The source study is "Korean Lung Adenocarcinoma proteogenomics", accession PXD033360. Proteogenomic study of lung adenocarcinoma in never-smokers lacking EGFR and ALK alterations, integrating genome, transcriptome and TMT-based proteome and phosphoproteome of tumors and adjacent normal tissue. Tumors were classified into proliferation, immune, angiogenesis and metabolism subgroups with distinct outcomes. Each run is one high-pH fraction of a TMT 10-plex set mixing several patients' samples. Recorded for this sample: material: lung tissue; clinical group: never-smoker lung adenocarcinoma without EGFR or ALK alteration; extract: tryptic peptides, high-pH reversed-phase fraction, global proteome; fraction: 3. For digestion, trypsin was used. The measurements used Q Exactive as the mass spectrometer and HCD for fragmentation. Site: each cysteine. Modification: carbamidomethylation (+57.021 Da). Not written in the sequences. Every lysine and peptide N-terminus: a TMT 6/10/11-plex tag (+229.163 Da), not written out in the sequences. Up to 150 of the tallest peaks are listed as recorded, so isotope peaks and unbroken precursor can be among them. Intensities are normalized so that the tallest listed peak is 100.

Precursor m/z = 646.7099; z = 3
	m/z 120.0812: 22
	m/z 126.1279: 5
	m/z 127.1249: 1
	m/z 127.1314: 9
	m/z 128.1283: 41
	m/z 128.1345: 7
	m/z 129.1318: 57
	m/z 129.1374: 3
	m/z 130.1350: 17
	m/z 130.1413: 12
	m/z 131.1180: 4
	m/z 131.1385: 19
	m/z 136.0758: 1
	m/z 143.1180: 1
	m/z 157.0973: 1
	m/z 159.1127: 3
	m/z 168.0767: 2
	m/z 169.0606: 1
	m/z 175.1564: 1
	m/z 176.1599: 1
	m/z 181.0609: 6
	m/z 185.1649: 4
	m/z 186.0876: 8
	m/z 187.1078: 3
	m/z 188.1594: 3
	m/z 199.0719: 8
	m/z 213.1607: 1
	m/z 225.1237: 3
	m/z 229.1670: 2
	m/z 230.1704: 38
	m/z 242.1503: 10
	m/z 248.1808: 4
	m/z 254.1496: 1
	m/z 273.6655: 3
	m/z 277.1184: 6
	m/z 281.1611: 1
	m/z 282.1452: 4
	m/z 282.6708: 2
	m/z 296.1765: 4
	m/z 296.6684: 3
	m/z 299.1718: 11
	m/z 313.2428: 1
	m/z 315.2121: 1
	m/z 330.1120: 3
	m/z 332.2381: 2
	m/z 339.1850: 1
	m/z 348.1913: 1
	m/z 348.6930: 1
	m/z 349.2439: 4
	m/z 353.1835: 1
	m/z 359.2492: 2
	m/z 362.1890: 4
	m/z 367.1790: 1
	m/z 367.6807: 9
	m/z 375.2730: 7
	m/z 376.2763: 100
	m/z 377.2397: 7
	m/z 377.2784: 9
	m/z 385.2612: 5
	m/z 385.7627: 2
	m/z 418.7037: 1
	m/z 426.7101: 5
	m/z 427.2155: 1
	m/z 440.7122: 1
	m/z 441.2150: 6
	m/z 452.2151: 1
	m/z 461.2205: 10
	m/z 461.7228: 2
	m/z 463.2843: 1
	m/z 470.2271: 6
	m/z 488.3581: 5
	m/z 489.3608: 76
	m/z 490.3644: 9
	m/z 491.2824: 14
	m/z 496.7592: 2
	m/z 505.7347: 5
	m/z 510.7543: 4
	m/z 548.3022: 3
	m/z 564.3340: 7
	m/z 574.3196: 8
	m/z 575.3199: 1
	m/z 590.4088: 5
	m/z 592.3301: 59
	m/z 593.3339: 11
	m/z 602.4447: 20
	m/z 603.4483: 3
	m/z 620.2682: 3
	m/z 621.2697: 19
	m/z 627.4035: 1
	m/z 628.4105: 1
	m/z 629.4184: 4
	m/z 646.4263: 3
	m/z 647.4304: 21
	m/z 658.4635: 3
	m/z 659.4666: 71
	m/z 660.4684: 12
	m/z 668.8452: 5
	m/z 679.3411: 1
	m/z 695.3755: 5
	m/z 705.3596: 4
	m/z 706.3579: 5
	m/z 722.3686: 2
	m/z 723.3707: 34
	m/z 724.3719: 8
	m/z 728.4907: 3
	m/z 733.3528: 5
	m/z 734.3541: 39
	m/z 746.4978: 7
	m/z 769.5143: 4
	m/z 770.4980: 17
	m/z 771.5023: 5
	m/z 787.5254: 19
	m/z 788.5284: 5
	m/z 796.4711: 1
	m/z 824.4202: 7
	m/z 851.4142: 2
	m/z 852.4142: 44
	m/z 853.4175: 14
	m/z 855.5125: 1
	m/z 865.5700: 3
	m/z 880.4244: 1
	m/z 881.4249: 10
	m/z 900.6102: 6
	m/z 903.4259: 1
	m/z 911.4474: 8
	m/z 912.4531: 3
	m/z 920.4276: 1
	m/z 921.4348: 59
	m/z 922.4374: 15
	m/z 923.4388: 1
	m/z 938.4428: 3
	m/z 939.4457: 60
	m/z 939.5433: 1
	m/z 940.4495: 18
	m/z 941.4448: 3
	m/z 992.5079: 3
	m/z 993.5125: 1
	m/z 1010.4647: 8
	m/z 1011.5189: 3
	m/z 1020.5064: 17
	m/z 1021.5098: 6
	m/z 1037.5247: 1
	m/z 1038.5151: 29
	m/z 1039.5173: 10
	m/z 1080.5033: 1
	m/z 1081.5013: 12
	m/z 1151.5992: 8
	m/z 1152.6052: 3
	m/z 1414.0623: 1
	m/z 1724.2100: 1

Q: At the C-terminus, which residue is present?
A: Lysine (K).

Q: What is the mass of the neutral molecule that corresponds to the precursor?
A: It is 1937.108 Da, since (m/z − 1.00728) × 3 gives that value.

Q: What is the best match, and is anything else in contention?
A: FNTMESVLQGLLK
Assignment confidence: almost certain, 99%
Runners-up: n/a

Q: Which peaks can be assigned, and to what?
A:
y1 +K	376.28
y2 +L	489.36
y3 +L	602.44
y4 +G	659.47
y5 +Q	787.53
y6 +L	900.61
b1 +F	377.24
b2 +N	491.28
b3 +T	592.33
b4 +M	723.37
b5 +E	852.41
b6 +S	939.45
b7 +V	1038.52
b8 +L	1151.60
y1-NH3	359.25
y5-NH3	770.50
b3-H2O	574.32
b4-H2O	705.36
b6-H2O	921.43
b7-H2O	1020.51
a1	349.24
a2	463.28
a3	564.33
a4	695.38
a5	824.42
a6	911.45
internal SV-CO	159.11
internal VL-CO	185.16
internal QG	186.09
internal SV	187.11
internal VL	213.16
internal LQ	242.15
internal LQG	299.17
immonium F	120.08
whole tag	230.17
tag reporter	126.13
tag reporter	127.12
tag reporter	127.13
tag reporter	128.13
tag reporter	128.13
tag reporter	129.13
tag reporter	129.14
tag reporter	130.14
tag reporter	130.14
tag reporter	131.14
y1 13C	377.28
y2 13C	490.36
b3-H2O 13C	575.32
b3 13C	593.33
y3 13C	603.45
y4 13C	660.47
b4 13C	724.37
y5-NH3 13C	771.50
y5 13C	788.53
b5 13C	853.42
a6 13C	912.45
b6-H2O 13C	922.44
b6-H2O 13C2	923.44
b6 13C	940.45
b6 13C2	941.44
b7-H2O 13C	1021.51
b7 13C	1039.52
b8 13C	1152.61